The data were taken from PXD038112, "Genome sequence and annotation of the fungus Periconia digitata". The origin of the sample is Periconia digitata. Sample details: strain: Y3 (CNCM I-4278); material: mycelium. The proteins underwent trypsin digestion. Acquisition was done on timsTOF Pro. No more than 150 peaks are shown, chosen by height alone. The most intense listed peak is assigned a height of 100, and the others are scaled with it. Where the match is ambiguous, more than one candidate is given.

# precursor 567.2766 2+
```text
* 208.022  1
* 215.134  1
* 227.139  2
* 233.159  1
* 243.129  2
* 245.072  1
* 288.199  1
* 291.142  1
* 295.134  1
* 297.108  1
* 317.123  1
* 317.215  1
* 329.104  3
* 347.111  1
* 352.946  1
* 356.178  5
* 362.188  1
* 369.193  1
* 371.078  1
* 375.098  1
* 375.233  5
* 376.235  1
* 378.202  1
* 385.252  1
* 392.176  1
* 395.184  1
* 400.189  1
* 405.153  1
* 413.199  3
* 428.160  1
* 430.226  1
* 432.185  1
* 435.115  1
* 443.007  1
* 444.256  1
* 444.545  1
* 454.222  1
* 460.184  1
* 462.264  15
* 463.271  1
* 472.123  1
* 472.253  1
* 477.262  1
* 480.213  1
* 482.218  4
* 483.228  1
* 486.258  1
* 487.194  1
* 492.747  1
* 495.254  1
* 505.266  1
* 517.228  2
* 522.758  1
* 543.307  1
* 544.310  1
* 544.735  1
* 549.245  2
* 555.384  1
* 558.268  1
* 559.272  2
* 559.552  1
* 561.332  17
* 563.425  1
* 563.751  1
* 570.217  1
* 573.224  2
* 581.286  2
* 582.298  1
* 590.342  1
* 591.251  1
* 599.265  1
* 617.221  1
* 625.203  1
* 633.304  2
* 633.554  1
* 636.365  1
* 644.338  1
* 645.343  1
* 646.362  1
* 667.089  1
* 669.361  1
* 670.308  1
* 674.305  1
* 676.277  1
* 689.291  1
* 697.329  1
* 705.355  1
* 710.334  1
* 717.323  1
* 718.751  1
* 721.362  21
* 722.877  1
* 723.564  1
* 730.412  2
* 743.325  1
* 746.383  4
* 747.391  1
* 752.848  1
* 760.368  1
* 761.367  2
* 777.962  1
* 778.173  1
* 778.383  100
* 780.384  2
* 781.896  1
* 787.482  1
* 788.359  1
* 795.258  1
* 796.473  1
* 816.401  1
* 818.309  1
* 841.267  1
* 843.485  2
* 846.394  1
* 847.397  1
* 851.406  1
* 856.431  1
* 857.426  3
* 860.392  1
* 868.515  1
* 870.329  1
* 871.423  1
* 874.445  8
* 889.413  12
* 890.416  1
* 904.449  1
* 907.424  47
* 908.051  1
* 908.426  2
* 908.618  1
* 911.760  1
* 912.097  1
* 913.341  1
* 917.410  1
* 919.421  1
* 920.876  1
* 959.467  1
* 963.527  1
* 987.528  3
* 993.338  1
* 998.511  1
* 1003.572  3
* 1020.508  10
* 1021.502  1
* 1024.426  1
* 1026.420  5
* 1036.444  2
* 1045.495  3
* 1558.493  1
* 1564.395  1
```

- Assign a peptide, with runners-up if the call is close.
  1. [+42.0106]-ALEGC[+57.0215]VSSLR	99%

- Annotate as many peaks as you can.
  b_2: 227.14
y_2: 288.20
internal GC[+57.0215]V: 317.12
b_3: 356.18
y_3: 375.23
y_3 13C: 376.24
b_4: 413.20
y_4-H2O: 444.26
internal LEGC[+57.0215]: 460.18
y_4: 462.26
y_4 13C: 463.27
y_5: 561.33
y_6: 721.36
y_7-H2O: 760.37
y_7: 778.38
y_8-H2O: 889.41
y_8-H2O 13C: 890.42
y_8: 907.42
y_8 13C: 908.43
y_9: 1020.51

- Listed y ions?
  y2, y3, y4, y5, y6, y7, y8 and y9.

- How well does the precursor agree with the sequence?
  Calculated m/z 567.2846 implies an error of -14.1 ppm.